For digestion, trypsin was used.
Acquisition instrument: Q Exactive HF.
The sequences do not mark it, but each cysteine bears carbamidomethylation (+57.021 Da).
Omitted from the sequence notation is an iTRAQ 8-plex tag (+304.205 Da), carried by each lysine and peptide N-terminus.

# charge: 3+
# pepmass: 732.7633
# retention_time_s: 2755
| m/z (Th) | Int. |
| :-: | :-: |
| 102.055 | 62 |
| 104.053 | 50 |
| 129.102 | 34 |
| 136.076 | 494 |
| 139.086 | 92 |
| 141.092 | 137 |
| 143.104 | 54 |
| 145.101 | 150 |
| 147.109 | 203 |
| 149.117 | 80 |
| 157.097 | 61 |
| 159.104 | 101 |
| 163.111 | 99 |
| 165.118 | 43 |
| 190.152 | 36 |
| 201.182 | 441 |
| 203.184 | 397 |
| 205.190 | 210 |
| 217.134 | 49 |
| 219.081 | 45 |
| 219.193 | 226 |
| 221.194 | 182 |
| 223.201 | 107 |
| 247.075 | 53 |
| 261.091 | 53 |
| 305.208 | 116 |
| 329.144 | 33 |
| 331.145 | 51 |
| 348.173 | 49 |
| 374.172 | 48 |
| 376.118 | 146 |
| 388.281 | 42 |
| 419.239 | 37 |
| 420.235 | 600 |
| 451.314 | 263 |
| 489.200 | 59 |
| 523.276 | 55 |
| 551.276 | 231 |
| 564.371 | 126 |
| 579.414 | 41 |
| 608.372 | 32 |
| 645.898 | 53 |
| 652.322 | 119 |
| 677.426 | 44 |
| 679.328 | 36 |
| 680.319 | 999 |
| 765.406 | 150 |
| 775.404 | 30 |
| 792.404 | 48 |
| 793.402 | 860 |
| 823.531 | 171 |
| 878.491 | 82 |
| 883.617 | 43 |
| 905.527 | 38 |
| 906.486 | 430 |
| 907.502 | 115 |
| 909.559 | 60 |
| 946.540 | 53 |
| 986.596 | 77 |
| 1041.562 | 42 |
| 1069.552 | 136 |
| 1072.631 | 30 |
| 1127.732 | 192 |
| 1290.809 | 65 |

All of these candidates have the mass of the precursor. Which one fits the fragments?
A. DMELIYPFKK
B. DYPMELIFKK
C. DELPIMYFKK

A, which is DMELIYPFKK. Counting the matched b and y ions gives 12 for A, 3 for B and 3 for C.

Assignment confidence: high, 99%
Matched peaks: y1 (451.314), y2 (883.617), y4 (1127.732), y4 2+ (564.371), y5 (1290.809), y5 2+ (645.898), b1 (420.235), b2 (551.276), b3 (680.319), b4 (793.402), b5 (906.486), b6 (1069.552), a2 (523.276), a3 (652.322), a4 (765.406), a5 (878.491), internal ME (261.091), internal MEL (374.172), internal PFK (677.426), imm E (102.055), imm M (104.053), imm Y (136.076), intact tag (305.208)